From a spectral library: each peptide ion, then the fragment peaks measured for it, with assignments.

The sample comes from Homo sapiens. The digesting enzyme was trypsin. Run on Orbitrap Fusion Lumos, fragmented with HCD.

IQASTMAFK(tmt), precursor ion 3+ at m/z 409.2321
110.071=63
120.081=673 <imm(F)>
136.075=24
153.066=27
155.081=30
169.133=25
171.076=23
172.108=30 <internal-QA-CO>
175.119=25
178.322=35
183.077=22
191.118=56
200.103=57 <internal-QA>
224.103=41
225.123=64 <b2-NH3>
230.170=287 <cleaved tag>
241.639=42
242.114=61
242.150=225 <b2>
248.180=28
262.176=38 <y2++>
269.124=36
280.165=33
302.117=32
313.187=140 <b3>
331.255=24
335.135=57
352.162=50
353.147=51
355.198=24
359.249=26 <y1-NH3>
370.173=47
375.273=27
376.276=999 <y1>
382.208=33 <b4-H2O>
465.245=41
483.257=42 <b5-H2O>
523.343=585 <y2>
530.351=39
594.381=265 <y3>
How sure: 0.98